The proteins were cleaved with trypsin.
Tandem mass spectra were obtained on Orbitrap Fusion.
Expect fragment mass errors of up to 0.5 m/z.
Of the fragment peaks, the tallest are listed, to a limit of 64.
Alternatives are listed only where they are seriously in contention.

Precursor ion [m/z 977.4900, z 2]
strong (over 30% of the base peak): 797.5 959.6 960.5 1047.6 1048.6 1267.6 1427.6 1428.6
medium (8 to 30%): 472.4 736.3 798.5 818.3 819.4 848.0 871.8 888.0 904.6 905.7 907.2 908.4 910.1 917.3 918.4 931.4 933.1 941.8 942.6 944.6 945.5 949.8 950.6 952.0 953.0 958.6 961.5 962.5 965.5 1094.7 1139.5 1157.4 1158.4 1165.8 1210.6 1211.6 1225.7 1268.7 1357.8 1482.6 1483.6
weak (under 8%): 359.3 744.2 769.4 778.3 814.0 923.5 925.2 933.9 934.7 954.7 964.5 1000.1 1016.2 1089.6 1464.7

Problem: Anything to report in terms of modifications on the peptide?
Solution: Yes, this peptide has carbamidomethylation on C6.

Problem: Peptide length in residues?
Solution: The peptide is 17 residues long.

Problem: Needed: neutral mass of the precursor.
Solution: 1952.965 Da, which is the difference m/z − 1.00728 multiplied by 2.

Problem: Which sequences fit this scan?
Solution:
* LVDAQC(cam)GYSYPEVLLAR - 99%

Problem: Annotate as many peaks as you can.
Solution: 359.3 y3, 472.4 y4, 744.2 b7, 769.4 y13-H2O++, 778.3 y13++, 797.5 y7, 798.5 y7 iso1, 814.0 y14++, 907.2 b8, 908.4 b8 iso1, 960.5 y8, 961.5 y8 iso1, 1047.6 y9, 1048.6 y9 iso1, 1139.5 b10-H2O, 1157.4 b10, 1158.4 b10 iso1, 1210.6 y10, 1211.6 y10 iso1, 1267.6 y11, 1268.7 y11 iso1, 1427.6 y12, 1428.6 y12 iso1, 1464.7 b13-H2O, 1482.6 b13, 1483.6 b13 iso1

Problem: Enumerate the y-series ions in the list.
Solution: y3, y4, y7, y8, y9, y10, y11, y12, y13 and y14.

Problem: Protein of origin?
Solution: Tyrosinase copper-binding domain-containing protein (KP509_03G064800, A0A8T2V7L2), residues 440 to 456.

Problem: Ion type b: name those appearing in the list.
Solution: b7, b8, b10 and b13.